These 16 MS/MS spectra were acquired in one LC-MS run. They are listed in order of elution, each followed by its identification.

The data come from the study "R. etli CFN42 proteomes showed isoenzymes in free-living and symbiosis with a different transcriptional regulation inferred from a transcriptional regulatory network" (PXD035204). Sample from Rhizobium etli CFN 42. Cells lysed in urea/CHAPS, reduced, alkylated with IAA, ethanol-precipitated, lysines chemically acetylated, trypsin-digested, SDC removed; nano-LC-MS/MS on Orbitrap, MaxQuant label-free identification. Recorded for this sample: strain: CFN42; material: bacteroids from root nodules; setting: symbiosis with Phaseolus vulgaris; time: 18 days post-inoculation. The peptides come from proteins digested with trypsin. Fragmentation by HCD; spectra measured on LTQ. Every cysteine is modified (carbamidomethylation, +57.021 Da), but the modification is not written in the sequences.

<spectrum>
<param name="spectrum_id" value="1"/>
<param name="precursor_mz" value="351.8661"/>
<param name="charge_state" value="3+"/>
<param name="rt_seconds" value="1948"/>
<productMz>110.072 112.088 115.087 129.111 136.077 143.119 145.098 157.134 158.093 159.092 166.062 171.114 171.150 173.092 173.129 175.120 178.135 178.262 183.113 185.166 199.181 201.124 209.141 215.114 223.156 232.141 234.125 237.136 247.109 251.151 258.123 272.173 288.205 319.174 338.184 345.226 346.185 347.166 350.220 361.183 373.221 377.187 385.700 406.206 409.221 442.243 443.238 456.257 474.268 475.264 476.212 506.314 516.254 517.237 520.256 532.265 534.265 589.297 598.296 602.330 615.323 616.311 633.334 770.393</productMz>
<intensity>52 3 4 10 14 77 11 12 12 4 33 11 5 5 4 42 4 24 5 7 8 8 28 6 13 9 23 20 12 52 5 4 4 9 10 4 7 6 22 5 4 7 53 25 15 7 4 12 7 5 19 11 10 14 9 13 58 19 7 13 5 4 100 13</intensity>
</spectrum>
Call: AVIHVQSSGR, probability 99%
Fragment matches: 110.07 is H immonium, 112.09 is R-NH3 immonium, 143.12 is a2, 158.09 is y1-NH3, 171.11 is b2, 175.12 is y1, 209.14 is internal HV-CO, 215.11 is y2-NH3, 223.16 is internal IH-CO, 232.14 is y2, 237.14 is internal HV, 251.15 is internal IH, 319.17 is y3, 350.22 is internal VIH, 377.19 is y7-NH3²⁺, 385.70 is y7²⁺, 406.21 is y4, 442.24 is y8²⁺, 516.25 is y5-H2O, 517.24 is y5-NH3, 534.27 is y5, 615.32 is y6-H2O, 616.31 is y6-NH3, 633.33 is y6, 770.39 is y7

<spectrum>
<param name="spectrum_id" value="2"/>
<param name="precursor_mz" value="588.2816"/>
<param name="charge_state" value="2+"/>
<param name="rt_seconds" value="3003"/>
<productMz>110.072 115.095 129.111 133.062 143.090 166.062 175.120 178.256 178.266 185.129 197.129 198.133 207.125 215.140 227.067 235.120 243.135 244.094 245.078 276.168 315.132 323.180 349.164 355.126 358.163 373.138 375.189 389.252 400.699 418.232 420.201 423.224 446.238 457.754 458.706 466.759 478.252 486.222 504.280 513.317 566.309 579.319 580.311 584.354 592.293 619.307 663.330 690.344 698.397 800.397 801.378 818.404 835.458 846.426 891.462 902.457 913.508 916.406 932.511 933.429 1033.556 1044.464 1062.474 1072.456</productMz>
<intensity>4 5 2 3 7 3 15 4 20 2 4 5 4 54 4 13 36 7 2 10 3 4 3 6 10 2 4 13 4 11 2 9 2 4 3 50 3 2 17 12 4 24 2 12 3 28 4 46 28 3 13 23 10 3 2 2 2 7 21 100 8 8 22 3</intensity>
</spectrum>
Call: LEDQADDITR, probability 99%
Fragment matches: 175.12 is y1, 215.14 is a2, 227.07 is internal ED-H2O, 243.14 is b2, 244.09 is internal DQ, 245.08 is internal ED, 276.17 is y2, 315.13 is internal DQA, 355.13 is internal EDQ-H2O, 358.16 is b3, 373.14 is internal EDQ, 389.25 is y3, 400.70 is y7-H2O²⁺, 458.71 is y8-NH3²⁺, 486.22 is b4, 504.28 is y4, 619.31 is y5, 690.34 is y6, 800.40 is y7-H2O, 801.38 is y7-NH3, 818.40 is y7, 916.41 is y8-NH3, 933.43 is y8, 1044.46 is y9-H2O, 1062.47 is y9

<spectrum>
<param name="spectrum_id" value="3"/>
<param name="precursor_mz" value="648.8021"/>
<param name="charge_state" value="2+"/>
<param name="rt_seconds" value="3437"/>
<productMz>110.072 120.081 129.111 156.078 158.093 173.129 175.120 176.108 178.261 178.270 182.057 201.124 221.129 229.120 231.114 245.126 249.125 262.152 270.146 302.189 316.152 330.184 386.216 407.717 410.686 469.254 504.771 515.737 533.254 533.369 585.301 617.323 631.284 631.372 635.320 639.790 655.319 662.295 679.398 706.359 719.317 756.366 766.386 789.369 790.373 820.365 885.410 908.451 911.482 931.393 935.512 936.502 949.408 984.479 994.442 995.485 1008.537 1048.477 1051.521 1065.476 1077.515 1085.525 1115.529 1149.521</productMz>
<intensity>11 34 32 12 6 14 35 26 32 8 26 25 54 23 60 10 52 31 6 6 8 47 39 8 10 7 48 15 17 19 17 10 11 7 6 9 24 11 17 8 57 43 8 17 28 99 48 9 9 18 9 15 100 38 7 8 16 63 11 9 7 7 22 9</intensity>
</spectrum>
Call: FTVETGEM(ox)PNR, probability 99%
Fragment matches: 120.08 is F immonium, 158.09 is y1-NH3, 173.13 is internal TV-CO, 175.12 is y1, 201.12 is internal TV, 221.13 is a2, 229.12 is internal VE, 231.11 is b2-H2O, 249.13 is b2, 330.18 is b3-H2O, 386.22 is y3, 410.69 is y7²⁺, 469.25 is y4-CH4SO, 515.74 is y9-H2O²⁺, 533.25 is y4, 639.79 is precursor-H2O²⁺, 655.32 is y6-CH4SO, 662.30 is y5, 719.32 is y6, 756.37 is y7-CH4SO, 820.37 is y7, 885.41 is y8-CH4SO, 931.39 is y8-H2O, 949.41 is y8, 984.48 is y9-CH4SO, 1048.48 is y9, 1085.53 is y10-CH4SO, 1149.52 is y10

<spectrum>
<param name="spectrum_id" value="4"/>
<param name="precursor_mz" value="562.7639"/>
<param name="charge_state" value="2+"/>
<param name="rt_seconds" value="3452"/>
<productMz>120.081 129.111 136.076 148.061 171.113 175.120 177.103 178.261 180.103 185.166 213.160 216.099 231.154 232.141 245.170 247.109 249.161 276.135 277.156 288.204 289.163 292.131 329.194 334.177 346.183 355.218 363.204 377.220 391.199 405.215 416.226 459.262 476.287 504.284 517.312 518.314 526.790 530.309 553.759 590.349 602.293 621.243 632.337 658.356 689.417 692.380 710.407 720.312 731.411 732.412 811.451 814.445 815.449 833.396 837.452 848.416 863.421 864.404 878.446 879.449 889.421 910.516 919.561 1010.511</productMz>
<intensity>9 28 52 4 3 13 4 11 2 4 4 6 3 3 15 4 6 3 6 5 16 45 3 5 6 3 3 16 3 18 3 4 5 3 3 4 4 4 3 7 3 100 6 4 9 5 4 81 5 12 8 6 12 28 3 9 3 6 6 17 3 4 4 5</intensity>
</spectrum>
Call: AGYLVGCDGGR, probability 99%
Fragment matches: 136.08 is Y immonium, 175.12 is y1, 185.17 is internal LV-CO, 213.16 is internal LV, 232.14 is y2, 249.16 is internal YL-CO, 277.16 is internal YL, 289.16 is y3, 292.13 is b3, 334.18 is internal GYL, 377.22 is a4, 405.22 is b4, 476.29 is a5, 504.28 is b5, 553.76 is precursor-H2O²⁺, 621.24 is y6, 720.31 is y7, 833.40 is y8

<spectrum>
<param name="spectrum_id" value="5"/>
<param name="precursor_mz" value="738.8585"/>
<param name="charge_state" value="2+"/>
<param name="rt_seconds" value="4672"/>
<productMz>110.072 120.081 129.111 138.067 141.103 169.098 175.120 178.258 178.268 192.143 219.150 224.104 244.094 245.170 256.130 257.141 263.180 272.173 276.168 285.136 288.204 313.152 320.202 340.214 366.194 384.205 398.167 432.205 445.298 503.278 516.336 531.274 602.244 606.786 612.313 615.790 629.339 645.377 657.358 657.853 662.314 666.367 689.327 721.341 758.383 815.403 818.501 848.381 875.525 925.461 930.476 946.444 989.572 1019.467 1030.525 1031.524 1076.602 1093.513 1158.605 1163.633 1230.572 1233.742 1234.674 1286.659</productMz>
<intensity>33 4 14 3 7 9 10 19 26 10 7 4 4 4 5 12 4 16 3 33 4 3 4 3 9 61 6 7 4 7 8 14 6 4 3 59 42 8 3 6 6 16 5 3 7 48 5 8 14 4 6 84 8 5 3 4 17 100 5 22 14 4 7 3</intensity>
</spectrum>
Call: VFHFMGEPQQTR, probability 99%
Fragment matches: 110.07 is H immonium, 120.08 is F immonium, 175.12 is y1, 219.15 is a2, 257.14 is internal FH-CO, 276.17 is y2, 285.14 is internal FH, 366.19 is b3-H2O, 384.21 is b3, 432.21 is internal FHF, 503.28 is a4, 531.27 is b4, 606.79 is y10-H2O²⁺, 612.31 is y5-NH3, 615.79 is y10²⁺, 629.34 is y5, 662.31 is b5, 689.33 is y11²⁺, 758.38 is y6, 815.40 is y7, 848.38 is b7, 946.44 is y8, 1093.51 is y9, 1230.57 is y10

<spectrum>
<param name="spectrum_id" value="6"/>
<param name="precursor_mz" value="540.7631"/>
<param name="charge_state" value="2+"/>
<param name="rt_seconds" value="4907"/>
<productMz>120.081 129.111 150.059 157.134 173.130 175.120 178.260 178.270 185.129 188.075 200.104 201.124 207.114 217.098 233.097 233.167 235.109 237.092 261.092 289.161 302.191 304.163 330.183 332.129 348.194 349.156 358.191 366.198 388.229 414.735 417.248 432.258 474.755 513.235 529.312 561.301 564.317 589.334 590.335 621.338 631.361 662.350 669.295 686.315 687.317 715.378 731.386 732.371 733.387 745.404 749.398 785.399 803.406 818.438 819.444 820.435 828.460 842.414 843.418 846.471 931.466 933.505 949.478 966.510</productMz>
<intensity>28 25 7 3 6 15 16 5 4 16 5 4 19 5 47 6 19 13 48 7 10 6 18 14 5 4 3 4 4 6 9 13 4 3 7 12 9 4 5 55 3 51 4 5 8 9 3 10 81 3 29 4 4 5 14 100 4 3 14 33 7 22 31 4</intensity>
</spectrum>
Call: MEAQGFLER, probability 99%
Fragment matches: 120.08 is F immonium, 175.12 is y1, 200.10 is internal AQ, 233.10 is a2, 261.09 is b2, 304.16 is y2, 332.13 is b3, 366.20 is y6-H2O²⁺, 417.25 is y3, 564.32 is y4, 621.34 is y5, 731.39 is y6-H2O, 732.37 is y6-NH3, 749.40 is y6, 803.41 is y7-NH3, 820.44 is y7, 931.47 is y8-H2O, 949.48 is y8
Probable second peptide in the scan: FSIATESVAR [z=2] - 235.11 is b2, 348.19 is b3, 432.26 is y4, 561.30 is y5, 662.35 is y6, 733.39 is y7, 846.47 is y8, 933.51 is y9

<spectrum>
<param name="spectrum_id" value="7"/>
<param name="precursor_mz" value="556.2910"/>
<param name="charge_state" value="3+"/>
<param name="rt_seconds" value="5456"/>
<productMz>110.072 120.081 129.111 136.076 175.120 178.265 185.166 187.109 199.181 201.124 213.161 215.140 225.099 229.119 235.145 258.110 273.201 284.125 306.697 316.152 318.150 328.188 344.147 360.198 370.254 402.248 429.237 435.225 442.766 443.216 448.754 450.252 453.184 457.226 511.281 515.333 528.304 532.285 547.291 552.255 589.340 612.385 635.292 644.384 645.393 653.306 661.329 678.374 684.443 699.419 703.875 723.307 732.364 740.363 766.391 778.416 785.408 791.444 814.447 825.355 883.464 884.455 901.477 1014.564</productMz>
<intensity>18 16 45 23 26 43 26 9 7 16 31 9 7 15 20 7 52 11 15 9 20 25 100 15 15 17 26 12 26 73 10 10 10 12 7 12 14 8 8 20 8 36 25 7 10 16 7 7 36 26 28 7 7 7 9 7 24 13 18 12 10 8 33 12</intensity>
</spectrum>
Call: SHGGNVTLSDSPLGGLR, probability 99%
Fragment matches: 110.07 is H immonium, 175.12 is y1, 225.10 is b2, 306.70 is y6²⁺, 316.15 is internal LSD, 318.15 is b7-H2O²⁺, 402.25 is y4, 453.18 is b5, 515.33 is y5, 552.26 is b6, 612.39 is y6, 635.29 is b7-H2O, 653.31 is b7, 699.42 is y7, 766.39 is b8, 814.45 is y8, 883.46 is y9-H2O, 884.46 is y9-NH3, 901.48 is y9, 1014.56 is y10

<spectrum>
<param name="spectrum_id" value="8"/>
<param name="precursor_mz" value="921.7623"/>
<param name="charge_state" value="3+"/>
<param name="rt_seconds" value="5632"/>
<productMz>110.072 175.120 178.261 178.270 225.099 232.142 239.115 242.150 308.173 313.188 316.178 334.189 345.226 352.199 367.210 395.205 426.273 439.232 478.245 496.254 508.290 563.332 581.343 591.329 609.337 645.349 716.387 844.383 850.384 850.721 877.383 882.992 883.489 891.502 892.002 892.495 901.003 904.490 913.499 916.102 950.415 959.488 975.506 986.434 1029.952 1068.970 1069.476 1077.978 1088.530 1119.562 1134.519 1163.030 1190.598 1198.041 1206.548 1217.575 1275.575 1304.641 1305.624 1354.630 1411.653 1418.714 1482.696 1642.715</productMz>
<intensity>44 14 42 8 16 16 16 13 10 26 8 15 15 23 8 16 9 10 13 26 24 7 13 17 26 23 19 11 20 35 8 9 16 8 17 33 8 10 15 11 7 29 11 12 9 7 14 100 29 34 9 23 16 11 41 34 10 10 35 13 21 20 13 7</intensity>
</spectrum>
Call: LTHSGLPSAEQCAGHEEGWAHYLGR, probability 99%
Fragment matches: 110.07 is H immonium, 175.12 is y1, 225.10 is internal HS, 232.14 is y2, 239.12 is internal TH, 334.19 is b3-H2O, 345.23 is y3, 352.20 is b3, 395.21 is internal HSGL, 439.23 is b4, 478.25 is b5-H2O, 496.25 is b5, 508.29 is y4, 581.34 is a6, 591.33 is b6-H2O, 609.34 is b6, 645.35 is y5, 716.39 is y6, 850.38 is y23³⁺, 850.72 is y23³⁺ isotope, 877.38 is y15-NH3²⁺, 950.42 is y16²⁺, 959.49 is y8, 1068.97 is y19-H2O²⁺, 1069.48 is y19-H2O²⁺ isotope, 1077.98 is y19²⁺, 1088.53 is y9, 1134.52 is y20²⁺, 1163.03 is y21²⁺, 1198.04 is y22-NH3²⁺, 1206.55 is y22²⁺, 1217.58 is y10, 1354.63 is y11, 1411.65 is y12, 1482.70 is y13, 1642.72 is y14

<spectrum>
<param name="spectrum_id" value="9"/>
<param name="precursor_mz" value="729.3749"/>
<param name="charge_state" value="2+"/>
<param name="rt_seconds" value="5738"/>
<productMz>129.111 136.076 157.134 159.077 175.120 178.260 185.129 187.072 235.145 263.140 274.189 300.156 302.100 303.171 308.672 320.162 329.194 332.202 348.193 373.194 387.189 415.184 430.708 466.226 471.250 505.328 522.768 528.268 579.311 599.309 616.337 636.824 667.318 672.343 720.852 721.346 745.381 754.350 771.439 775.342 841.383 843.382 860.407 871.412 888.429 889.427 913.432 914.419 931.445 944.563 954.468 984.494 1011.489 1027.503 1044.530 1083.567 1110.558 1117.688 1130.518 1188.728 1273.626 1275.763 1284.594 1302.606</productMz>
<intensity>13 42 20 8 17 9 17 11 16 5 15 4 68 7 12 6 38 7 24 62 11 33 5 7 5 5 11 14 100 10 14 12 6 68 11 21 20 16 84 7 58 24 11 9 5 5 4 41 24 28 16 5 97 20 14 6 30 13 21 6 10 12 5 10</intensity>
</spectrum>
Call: ALYVGISSYNSQR, probability 99%
Fragment matches: 136.08 is Y immonium, 157.13 is a2, 175.12 is y1, 185.13 is b2, 320.16 is internal YVG, 348.19 is b3, 667.32 is y5, 754.35 is y6, 841.38 is y7, 954.47 is y8, 1011.49 is y9, 1110.56 is y10, 1273.63 is y11
Probable second peptide in the scan: DADLLADEMRPGR [z=2] - 187.07 is b2, 302.10 is b3, 329.19 is y3, 415.18 is b4, 528.27 is b5, 599.31 is b6, 616.34 is y5, 745.38 is y6, 843.38 is b8, 860.41 is y7, 931.45 is y8, 1044.53 is y9, 1130.52 is b10, 1284.59 is b12

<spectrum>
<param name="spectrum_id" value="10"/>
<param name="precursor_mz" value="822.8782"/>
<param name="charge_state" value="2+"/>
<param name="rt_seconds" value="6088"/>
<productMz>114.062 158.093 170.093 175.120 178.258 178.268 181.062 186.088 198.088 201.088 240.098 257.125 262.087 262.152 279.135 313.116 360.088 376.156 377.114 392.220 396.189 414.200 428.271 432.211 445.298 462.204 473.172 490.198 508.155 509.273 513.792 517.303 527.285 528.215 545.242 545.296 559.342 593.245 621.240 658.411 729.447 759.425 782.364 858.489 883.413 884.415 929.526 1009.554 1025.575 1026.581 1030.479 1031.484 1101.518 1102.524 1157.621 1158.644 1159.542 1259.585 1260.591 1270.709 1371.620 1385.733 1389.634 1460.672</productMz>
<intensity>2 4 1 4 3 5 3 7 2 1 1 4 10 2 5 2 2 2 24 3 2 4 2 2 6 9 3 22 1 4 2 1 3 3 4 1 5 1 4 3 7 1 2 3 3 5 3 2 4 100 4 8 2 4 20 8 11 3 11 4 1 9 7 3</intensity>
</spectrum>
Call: NAAETGAFTCNFVSR, probability 90%
Fragment matches: 158.09 is a2, 175.12 is y1, 186.09 is b2, 240.10 is b3-NH3, 257.13 is b3, 262.15 is y2, 782.36 is y6, 883.41 is y7, 1030.48 is y8, 1101.52 is y9, 1259.59 is y11

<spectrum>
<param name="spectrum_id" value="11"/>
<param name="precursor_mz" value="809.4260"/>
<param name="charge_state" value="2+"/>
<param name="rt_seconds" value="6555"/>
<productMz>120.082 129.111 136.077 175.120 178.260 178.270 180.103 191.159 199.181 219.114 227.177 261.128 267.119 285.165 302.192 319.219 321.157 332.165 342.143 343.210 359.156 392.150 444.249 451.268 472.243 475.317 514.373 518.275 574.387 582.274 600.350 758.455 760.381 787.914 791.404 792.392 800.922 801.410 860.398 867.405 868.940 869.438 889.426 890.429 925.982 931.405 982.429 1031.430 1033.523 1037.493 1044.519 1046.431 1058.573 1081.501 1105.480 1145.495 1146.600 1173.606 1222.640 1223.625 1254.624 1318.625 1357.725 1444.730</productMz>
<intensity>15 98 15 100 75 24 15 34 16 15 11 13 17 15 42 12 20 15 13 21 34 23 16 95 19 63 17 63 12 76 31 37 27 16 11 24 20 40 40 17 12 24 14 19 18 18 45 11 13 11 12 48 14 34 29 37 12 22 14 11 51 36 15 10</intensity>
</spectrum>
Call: SRDILCDALIATNR, probability 90%
Fragment matches: 175.12 is y1, 342.14 is b3-NH3, 758.46 is y7, 860.40 is b7, 1033.52 is y9, 1044.52 is b9, 1146.60 is y10

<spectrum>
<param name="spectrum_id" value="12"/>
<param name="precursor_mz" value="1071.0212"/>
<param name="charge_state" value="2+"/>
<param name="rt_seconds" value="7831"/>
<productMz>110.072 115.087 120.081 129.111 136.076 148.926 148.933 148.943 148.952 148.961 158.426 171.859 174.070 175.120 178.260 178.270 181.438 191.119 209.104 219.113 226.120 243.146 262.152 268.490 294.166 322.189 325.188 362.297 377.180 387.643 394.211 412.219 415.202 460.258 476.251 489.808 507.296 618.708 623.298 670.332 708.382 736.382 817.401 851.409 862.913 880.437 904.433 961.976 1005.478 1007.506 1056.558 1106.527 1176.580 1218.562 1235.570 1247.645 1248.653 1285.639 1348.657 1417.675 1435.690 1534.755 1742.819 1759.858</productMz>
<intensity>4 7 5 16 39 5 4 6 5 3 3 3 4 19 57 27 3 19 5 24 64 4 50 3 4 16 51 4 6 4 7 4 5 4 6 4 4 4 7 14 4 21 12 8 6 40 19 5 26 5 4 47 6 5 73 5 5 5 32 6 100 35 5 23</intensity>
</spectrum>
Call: AFYPQVSIETTSFGHVDSR, probability 99%
Fragment matches: 110.07 is H immonium, 120.08 is F immonium, 136.08 is Y immonium, 175.12 is y1, 191.12 is a2, 219.11 is b2, 226.12 is internal PQ, 262.15 is y2, 325.19 is internal PQV, 377.18 is y3, 412.22 is internal PQVS, 476.25 is y4, 670.33 is y6, 817.40 is y7, 880.44 is y16²⁺, 904.43 is y8, 961.98 is y17²⁺, 1005.48 is y9, 1106.53 is y10, 1235.57 is y11, 1348.66 is y12, 1417.68 is y13-H2O, 1435.69 is y13, 1534.76 is y14, 1742.82 is y16-NH3, 1759.86 is y16

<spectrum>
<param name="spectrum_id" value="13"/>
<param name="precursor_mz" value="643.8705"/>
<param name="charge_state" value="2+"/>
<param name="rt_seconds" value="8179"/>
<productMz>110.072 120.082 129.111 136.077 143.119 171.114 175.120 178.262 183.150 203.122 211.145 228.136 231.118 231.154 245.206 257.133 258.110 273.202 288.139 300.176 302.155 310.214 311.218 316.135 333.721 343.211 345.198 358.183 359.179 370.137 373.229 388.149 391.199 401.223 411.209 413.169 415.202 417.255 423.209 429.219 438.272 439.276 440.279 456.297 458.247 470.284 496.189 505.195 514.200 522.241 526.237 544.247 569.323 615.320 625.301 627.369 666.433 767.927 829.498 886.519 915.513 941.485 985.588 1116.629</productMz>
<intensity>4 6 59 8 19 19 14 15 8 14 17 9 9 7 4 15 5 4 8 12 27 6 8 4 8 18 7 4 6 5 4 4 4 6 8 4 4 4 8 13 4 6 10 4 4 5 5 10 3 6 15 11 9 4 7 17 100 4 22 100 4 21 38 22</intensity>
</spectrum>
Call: AVMVGYPLLPAR, probability 99%
Fragment matches: 136.08 is Y immonium, 143.12 is a2, 171.11 is b2, 175.12 is y1, 183.15 is internal PL-CO, 203.12 is internal VM-CO, 211.15 is internal PL, 231.12 is internal VM, 288.14 is internal MVG, 302.16 is b3, 333.72 is y6²⁺, 343.21 is y3, 373.23 is a4, 401.22 is b4, 456.30 is y4, 458.25 is b5, 666.43 is y6, 829.50 is y7, 886.52 is y8, 985.59 is y9, 1116.63 is y10

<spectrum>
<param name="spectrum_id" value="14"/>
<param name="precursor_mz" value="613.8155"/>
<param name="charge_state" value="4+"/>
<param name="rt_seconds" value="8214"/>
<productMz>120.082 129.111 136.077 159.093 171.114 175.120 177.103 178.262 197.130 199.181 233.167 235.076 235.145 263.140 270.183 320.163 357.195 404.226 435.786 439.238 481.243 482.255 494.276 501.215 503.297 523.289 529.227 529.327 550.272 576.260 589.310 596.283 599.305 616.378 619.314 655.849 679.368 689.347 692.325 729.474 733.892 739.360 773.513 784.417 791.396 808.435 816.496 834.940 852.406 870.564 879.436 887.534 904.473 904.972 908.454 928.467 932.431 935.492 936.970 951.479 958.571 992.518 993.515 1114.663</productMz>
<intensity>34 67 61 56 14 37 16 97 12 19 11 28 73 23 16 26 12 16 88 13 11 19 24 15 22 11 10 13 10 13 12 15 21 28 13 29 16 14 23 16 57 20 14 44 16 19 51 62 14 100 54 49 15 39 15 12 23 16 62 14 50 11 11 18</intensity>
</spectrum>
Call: VYGFLGM(ox)TTGVIVHGLSDEERR, probability 99%
Fragment matches: 120.08 is F immonium, 136.08 is Y immonium, 175.12 is y1, 235.15 is a2, 263.14 is b2, 270.18 is internal GVI, 320.16 is b3, 481.24 is y8²⁺, 589.31 is y4, 599.31 is y10²⁺, 655.85 is y11²⁺, 733.89 is y13²⁺, 784.42 is y14²⁺, 834.94 is y15²⁺, 904.97 is y17-CH4SO²⁺, 908.45 is y16²⁺, 936.97 is y17²⁺, 993.52 is y18²⁺

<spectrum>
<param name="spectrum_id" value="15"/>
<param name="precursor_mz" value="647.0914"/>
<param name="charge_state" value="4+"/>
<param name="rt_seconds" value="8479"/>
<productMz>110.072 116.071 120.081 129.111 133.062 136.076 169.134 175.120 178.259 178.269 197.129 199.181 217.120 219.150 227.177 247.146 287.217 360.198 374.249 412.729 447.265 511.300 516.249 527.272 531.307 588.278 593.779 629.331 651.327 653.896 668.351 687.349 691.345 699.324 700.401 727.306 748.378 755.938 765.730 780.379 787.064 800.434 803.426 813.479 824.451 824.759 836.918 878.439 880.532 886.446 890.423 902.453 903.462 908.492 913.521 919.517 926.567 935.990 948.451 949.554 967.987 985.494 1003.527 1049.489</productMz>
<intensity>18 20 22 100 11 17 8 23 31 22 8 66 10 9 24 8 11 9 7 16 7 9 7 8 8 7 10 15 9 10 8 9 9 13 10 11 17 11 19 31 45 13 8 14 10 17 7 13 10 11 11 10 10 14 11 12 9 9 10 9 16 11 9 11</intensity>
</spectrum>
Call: LLLSSHYVLPLYHM(ox)DQQWVAR, probability 99%
Fragment matches: 110.07 is H immonium, 136.08 is Y immonium, 175.12 is y1, 199.18 is a2, 227.18 is b2, 531.31 is y4, 593.78 is y9²⁺, 691.35 is y16³⁺, 700.40 is b12²⁺, 748.38 is y12-CH4SO²⁺, 780.38 is y12²⁺, 787.06 is y19³⁺, 824.76 is y20³⁺, 836.92 is y13²⁺, 902.45 is y7, 903.46 is y7 isotope, 913.52 is b8, 935.99 is y15-CH4SO²⁺, 967.99 is y15²⁺, 985.49 is y8-CH4SO, 1049.49 is y8

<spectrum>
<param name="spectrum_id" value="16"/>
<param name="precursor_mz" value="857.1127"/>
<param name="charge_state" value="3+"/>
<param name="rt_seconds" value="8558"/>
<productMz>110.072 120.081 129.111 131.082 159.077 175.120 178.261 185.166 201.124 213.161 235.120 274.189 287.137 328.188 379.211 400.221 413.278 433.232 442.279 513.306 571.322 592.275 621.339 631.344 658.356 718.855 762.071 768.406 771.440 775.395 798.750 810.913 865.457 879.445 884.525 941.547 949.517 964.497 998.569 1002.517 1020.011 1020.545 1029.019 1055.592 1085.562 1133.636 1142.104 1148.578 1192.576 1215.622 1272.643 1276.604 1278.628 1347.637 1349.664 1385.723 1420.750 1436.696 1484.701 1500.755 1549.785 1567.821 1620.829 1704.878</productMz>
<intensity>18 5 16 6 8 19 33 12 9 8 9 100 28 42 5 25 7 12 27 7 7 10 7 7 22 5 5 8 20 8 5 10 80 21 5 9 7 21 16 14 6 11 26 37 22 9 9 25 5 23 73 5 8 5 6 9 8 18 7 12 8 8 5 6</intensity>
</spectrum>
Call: SAQLLEGLHAISAEFHPHIEDVR, probability 99%
Fragment matches: 110.07 is H immonium, 120.08 is F immonium, 131.08 is a2, 159.08 is b2, 175.12 is y1, 201.12 is internal IS, 235.12 is internal HP, 274.19 is y2, 287.14 is b3, 379.21 is internal GLHA, 400.22 is b4, 433.23 is y7²⁺, 513.31 is b5, 592.28 is internal PHIED, 631.34 is y5, 718.86 is y12²⁺, 768.41 is y6, 775.40 is y13²⁺, 810.91 is y14²⁺, 865.46 is y7, 879.45 is y15²⁺, 949.52 is b9, 964.50 is y17²⁺, 1002.52 is y8, 1020.01 is y18-H2O²⁺, 1020.55 is b10, 1029.02 is y18²⁺, 1085.56 is y19²⁺, 1133.64 is b11, 1142.10 is y20²⁺, 1148.58 is b21²⁺, 1278.63 is y10, 1349.66 is y11, 1420.75 is b14, 1436.70 is y12, 1549.79 is y13, 1567.82 is b15, 1620.83 is y14, 1704.88 is b16
Probable second peptide in the scan: VLDIGCGGGLLSEPVAR [z=2] - 213.16 is b2, 328.19 is b3, 442.28 is y4, 571.32 is y5, 658.36 is y6, 771.44 is y7, 884.53 is y8, 941.55 is y9, 998.57 is y10, 1055.59 is y11, 1215.62 is y12, 1272.64 is y13, 1385.72 is y14, 1500.76 is y15